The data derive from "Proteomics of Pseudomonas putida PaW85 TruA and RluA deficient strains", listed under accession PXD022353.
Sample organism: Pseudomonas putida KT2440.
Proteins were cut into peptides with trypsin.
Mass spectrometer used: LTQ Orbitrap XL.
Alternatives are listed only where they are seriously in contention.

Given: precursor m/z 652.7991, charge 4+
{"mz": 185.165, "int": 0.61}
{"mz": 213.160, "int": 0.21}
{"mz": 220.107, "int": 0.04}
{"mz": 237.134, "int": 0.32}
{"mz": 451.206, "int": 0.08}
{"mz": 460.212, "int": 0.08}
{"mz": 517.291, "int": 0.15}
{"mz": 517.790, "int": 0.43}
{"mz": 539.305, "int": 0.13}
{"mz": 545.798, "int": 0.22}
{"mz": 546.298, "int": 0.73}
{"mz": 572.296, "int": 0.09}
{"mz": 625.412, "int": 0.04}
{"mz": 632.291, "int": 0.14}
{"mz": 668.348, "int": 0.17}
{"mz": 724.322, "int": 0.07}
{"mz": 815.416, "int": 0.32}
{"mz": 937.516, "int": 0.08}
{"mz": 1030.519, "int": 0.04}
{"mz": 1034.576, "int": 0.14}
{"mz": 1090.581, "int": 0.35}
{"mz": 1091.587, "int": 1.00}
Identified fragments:
ion	m/z
b2	237.134
b8-H2O(2+)	451.206
b8(2+)	460.212
y4	539.305
b6	632.291
y5	668.348
y12(2+)	724.322
y6	815.416
Ranked matches:
  VHNSGHWTIEGAEC(+57.02)SQFENHLR (0.90)
Calculated monoisotopic mass: 2607.1673 Da
Precursor mass error: -0.0 ppm
Intensity explained: 24%
Bond coverage: 7 of 21
From protein: N5-carboxyaminoimidazole ribonucleotide synthase (purK, Q88C48)
Position in protein: 261-282
Species: Pseudomonas putida
Precursor neutral mass: 2607.167 Da